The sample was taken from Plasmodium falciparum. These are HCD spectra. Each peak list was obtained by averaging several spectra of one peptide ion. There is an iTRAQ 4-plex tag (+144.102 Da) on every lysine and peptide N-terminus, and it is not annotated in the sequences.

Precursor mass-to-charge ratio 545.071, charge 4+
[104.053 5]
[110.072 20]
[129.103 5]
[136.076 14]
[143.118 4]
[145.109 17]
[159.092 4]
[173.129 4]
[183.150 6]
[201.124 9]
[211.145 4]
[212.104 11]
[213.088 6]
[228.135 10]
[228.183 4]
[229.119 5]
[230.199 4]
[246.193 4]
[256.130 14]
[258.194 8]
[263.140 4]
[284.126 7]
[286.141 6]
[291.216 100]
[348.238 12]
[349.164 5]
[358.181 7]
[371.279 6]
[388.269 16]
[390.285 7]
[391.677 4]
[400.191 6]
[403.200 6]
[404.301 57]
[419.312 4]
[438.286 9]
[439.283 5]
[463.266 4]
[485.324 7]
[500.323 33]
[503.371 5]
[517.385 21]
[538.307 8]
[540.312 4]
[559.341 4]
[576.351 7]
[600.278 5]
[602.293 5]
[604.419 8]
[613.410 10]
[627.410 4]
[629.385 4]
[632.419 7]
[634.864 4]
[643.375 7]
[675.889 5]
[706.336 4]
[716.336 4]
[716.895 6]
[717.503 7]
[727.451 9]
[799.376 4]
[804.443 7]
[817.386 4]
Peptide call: ILEINPNHPIM[+15.9949]IDLLK
Reliability: high, 99%
Elemental formula: C94[13C]6H169N23[15N]2O26S
Bond coverage: 11 of 15
Peaks accounted for: {"y1": 291.216, "y2": 404.301, "y3": 517.385, "b1": 258.194, "b2": 371.279, "b3": 500.323, "b4": 613.410, "b5": 727.451, "b8++": 538.307, "b10++": 643.375, "b11++": 716.895, "b10-NH3++": 634.864, "a1": 230.199, "int(PI-CO)": 183.150, "int(ID-CO)": 201.124, "int(PI)": 211.145, "int(NP)": 212.104, "int(IN)": 228.135, "int(ID)": 229.119, "int(PNH)": 349.164, "int(PIM[+15.9949])": 358.181, "int(PNHPIM[+15.9949])": 706.336, "imm(M)": 104.053, "imm(H)": 110.072, "whole tag": 145.109}